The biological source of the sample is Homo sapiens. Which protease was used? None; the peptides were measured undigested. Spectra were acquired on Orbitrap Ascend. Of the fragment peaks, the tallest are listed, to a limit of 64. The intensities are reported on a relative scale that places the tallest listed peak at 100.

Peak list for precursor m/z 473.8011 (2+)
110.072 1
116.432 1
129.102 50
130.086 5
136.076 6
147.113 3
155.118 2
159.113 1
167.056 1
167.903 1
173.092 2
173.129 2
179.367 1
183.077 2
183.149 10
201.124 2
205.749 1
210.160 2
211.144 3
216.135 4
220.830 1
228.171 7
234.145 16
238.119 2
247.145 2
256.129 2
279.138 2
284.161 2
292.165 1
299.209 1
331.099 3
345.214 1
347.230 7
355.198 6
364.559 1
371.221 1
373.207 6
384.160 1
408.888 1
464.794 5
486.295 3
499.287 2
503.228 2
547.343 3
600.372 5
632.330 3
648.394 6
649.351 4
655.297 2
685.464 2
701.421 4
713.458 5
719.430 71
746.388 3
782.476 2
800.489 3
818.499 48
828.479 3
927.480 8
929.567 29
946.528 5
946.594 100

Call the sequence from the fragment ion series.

The precursor at m/z 473.8011, charge 2+, has a neutral mass of 945.588 Da.

Starting from water plus a proton (19.018), the y series reads from the C-terminus:
y1 147.113: +128.095 = K
y2 234.145: +87.032 = S
y3 347.230: +113.085 = L/I
y5 547.343: +200.113 = a mass that would fit L/I + S, or T + V
y6 648.394: +101.051 = T
y7 719.430: +71.036 = A
y8 818.499: +99.069 = V
From the last y ion to the intact peptide (MH+): 128.10 = K

The b series goes from the N-terminus, and its starting value is a proton (1.007):
b2 228.171: +227.164 = a mass that would fit K + V
b3 299.209: +71.038 = A
b ion 600.372: +301.163 = a stretch that the mass alone does not identify
b ion 713.458: +113.086 = L/I
b ion 800.489: +87.031 = S
What remains between the final b ion and the whole peptide (MH+, less water)? 128.10 = K

So far the sequence reads KVAT[200.113]LSK, with masses in place of the unread parts. L is written for L/I.

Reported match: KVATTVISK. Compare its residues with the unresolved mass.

- TV: calculated 200.116, observed 200.113
The peptide's calculated mass is 945.586 Da.

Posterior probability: 0.99
Peaks accounted for:
946.594 → precursor
719.430 → y7
129.102 → y1-H2O
818.499 → y8
234.145 → y2
228.171 → b2
347.230 → y3
648.394 → y6
373.207 → int VATT
600.372 → b6
464.794 → precursor-H2O^2
713.458 → b7
130.086 → y1-NH3
701.421 → y7-H2O
216.135 → y2-H2O
147.113 → y1
800.489 → b8
547.343 → y5
211.144 → b2-NH3
782.476 → b8-H2O
173.092 → int AT
685.464 → a7
210.160 → b2-H2O
173.129 → int TV-CO
201.124 → int TV
299.209 → b3